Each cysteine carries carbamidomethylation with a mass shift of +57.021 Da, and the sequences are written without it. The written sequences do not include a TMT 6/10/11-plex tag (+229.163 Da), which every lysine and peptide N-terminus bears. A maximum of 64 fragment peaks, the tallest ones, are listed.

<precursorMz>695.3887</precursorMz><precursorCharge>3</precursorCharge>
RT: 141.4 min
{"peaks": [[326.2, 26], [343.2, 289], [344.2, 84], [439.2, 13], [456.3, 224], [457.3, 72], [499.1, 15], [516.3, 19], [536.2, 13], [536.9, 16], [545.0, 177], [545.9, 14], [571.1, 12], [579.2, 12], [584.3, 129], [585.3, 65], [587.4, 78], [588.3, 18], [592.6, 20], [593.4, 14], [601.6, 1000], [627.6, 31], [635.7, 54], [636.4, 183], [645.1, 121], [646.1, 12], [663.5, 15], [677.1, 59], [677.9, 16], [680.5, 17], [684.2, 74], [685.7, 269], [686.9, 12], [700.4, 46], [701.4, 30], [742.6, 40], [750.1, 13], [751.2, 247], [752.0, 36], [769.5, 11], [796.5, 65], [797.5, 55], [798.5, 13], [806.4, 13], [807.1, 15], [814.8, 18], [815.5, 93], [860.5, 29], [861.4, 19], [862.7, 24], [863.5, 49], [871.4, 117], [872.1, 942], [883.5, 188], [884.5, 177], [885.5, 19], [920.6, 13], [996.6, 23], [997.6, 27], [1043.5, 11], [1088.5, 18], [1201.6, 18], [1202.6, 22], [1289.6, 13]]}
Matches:
1. GSAAALCNNLSVLQLPAR	almost certain
Mass error: +1.5 ppm
Bond coverage: 9 of 17
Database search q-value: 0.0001
Organism: Homo sapiens
Identified fragments: 601.6 is b10++, 343.2 is y3, 685.7 is b12-H2O++ or b12-NH3++, 751.2 is b13++, 456.3 is y4, 883.5 is y8, 545.0 is b9++, 584.3 is y5, 645.1 is b11++, 871.4 is b15++, 587.4 is b5, 457.3 is y4 isotope, 585.3 is y5 isotope, 796.5 is y7, 635.7 is b11-H2O++, 700.4 is b6, 860.5 is b7, 326.2 is y3-NH3, 996.6 is y9, 861.4 is b7 isotope, 588.3 is b5 isotope, 1201.6 is b10, 1088.5 is b9

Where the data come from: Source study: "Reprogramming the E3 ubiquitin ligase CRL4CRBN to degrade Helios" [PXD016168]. This sample is of Homo sapiens origin. Recorded for this sample: run type: fraction series; strain: Jurkat; material: cells; health: T-cell acute lymphoblastic leukemia cell line; time: 4 hours; tmt channels: vehicle (DMSO) x3, ALV1 1 µM, ALV2 1 µM; fraction: 3. Peptides were generated by digestion with trypsin. Mass spectrometer Orbitrap Fusion Lumos, fragmentation CID. Expect fragment mass errors of up to 0.5 m/z.